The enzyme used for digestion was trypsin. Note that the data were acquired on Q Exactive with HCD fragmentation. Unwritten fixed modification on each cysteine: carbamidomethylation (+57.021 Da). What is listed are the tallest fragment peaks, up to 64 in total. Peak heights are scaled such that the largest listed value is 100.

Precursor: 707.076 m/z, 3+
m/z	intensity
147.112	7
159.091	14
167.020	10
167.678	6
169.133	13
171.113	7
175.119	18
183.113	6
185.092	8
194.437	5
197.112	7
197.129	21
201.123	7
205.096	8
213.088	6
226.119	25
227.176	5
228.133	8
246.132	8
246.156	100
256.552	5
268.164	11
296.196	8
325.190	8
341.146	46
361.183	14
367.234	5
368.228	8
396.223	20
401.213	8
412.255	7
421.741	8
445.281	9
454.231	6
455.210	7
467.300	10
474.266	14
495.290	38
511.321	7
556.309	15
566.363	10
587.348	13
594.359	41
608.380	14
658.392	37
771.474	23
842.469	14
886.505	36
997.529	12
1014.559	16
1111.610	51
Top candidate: VPVAGAVIVTTPQDLALLDAR
Posterior probability: 0.99
Other possibilities: -
Modified residues: none; Theoretical neutral mass: 2118.2049 Da; Bond coverage: 15 of 20; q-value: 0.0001; Neutral mass: 2118.206 Da; Residues the ladder does not order: V1-P2, G5-A6, I8-T11
Peak identities: 169.133 (a2) | 171.113 (internal VA) | 175.119 (y1) | 183.113 (internal VT-H2O) | 197.129 (b2) | 201.123 (internal VT) | 226.119 (internal PQ) | 227.176 (internal LL) | 228.133 (internal VAG) | 246.156 (y2) | 268.164 (internal PVA) | 296.196 (b3) | 325.190 (internal PVAG) | 341.146 (internal PQD) | 361.183 (y3) | 367.234 (b4) | 396.223 (internal PVAGA) | 454.231 (internal PQDL) | 467.300 (a6) | 474.266 (y4) | 495.290 (b6) | 556.309 (y10 2+) | 566.363 (a7) | 587.348 (y5) | 594.359 (b7) | 658.392 (y6) | 771.474 (y7) | 886.505 (y8) | 997.529 (y9-NH3) | 1014.559 (y9) | 1111.610 (y10)